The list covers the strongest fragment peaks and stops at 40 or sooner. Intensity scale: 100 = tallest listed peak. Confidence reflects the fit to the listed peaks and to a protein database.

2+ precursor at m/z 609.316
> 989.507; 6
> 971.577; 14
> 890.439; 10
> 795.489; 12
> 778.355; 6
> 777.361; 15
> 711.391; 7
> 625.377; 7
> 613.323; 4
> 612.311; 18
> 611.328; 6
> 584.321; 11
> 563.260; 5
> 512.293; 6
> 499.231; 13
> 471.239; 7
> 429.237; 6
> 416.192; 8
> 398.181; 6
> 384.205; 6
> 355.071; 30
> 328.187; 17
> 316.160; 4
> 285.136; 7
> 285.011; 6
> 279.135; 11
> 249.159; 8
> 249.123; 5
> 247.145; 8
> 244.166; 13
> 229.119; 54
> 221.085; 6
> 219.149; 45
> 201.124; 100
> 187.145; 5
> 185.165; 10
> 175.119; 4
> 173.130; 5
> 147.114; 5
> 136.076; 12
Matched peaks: 279.135: y2 +PY; 416.192: y3 +H; 563.260: y4 +F; 777.361: y6 +DV; 890.439: y7 +L; 989.507: y8 +V; 229.119: b2 +DI; 328.187: b3 +V; 398.181: y3-H2O; 201.124: a2; 219.149: internal-VF-CO; 247.145: internal-VF; 285.136: internal-FH; 384.205: internal-VFH; 499.231: internal-DVFH; 136.076: immonium Y
Interpretation: DIVLDVFHPY (near certain)
PTMs: none
Molecular formula: C59H84N12O16
Theoretical neutral mass: 1216.6128 Da
Bond coverage: 6 of 9
Measured neutral mass: 1216.617 Da
Stretches of unproven order: D1-I2, D5-V6, P9-Y10

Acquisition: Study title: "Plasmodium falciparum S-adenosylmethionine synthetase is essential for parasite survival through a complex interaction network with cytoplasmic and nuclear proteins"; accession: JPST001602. The sample: organism: Plasmodium falciparum; strain: NF54; extract: streptavidin pull-down of biotinylated proteins; method: nanoLC-MS/MS Orbitrap Exploris 480 DDA positive mode. Protease for the digest: trypsin. Fragmented using HCD.